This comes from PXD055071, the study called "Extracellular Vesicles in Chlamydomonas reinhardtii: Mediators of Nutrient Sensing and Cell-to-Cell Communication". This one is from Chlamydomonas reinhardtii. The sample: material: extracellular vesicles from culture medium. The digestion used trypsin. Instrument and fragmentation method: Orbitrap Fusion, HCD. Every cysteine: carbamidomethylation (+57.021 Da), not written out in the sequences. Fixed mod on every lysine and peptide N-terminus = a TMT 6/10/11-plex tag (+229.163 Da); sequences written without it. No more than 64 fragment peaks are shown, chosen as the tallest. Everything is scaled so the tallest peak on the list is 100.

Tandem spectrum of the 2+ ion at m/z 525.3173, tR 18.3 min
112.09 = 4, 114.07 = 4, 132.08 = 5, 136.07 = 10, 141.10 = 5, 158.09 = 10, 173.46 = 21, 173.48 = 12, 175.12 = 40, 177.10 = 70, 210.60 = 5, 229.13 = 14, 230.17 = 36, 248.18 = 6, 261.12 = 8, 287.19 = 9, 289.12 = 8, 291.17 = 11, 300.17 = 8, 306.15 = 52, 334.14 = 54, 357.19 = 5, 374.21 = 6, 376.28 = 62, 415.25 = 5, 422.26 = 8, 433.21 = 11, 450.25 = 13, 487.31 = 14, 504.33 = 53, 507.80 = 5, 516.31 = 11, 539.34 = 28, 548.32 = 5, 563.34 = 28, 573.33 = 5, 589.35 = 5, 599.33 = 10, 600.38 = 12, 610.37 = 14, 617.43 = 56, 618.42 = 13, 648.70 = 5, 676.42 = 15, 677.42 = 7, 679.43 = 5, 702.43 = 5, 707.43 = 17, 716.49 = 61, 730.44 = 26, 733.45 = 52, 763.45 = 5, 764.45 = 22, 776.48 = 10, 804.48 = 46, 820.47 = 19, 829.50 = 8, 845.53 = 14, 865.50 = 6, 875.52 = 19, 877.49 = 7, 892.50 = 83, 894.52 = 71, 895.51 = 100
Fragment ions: y1 +R at 175.12, y4 +GAA at 374.21, y5 +L at 487.31, y6 +L at 600.38, y7 +Y at 763.45, b1 +G at 287.19, b2 +Y at 450.25, b3 +L at 563.34, b4 +L at 676.42, b5 +G at 733.45, b6 +A at 804.48, b7 +A at 875.52, y1-17 at 158.09, y2-17 at 229.13, y3-17 at 300.17, y4-17 at 357.19, a2 at 422.26, precursor-18^2 at 516.31, Imm-R-17 at 112.09, Imm-Y at 136.07, intact tag at 230.17
Peptide: GYLLGAAR
ID confidence: firm
Mass error: -3.0 ppm
Explained intensity: 27%
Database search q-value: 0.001